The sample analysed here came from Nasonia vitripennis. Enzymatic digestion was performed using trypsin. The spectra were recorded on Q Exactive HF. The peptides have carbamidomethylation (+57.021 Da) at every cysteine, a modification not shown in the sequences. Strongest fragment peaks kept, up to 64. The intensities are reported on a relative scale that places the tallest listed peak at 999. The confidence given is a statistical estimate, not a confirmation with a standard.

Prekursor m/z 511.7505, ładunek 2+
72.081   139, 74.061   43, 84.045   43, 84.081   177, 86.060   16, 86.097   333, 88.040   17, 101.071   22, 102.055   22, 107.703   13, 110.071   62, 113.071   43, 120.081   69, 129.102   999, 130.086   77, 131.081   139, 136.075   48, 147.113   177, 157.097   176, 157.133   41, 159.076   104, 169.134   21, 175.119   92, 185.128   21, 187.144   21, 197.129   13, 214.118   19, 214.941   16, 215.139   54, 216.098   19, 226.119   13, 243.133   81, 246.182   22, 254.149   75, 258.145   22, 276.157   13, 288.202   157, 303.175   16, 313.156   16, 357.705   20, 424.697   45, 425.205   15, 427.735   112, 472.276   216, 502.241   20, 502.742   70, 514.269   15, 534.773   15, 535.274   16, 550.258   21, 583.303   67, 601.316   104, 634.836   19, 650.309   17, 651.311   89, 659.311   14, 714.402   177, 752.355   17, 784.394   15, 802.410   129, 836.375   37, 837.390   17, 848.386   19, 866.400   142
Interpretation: GVGGTTM(ox)DLR
Probability: 99%
Mods: oxidation on M7 | Elemental formula: C40H71N13O16S | Theoretical neutral mass: 1021.4862 Da | Intensity explained: 54% | Precursor neutral mass: 1021.486 Da
Ions assigned: a(2) at 129.102, L/I immonium at 86.097, b(2) at 157.097, y(2) at 288.202, y(8) at 866.400, V immonium at 72.081, internal GT-CO at 131.081, internal GT at 159.076, y(1) at 175.119, y(5) at 651.311, precursor-H2O²⁺ at 502.742, y(8)-H2O²⁺ at 424.697, T immonium at 74.061, y(4) at 550.258, internal GGT at 216.098, b(3) at 214.118, b(9) at 848.386, D immonium at 88.040, y(6) at 752.355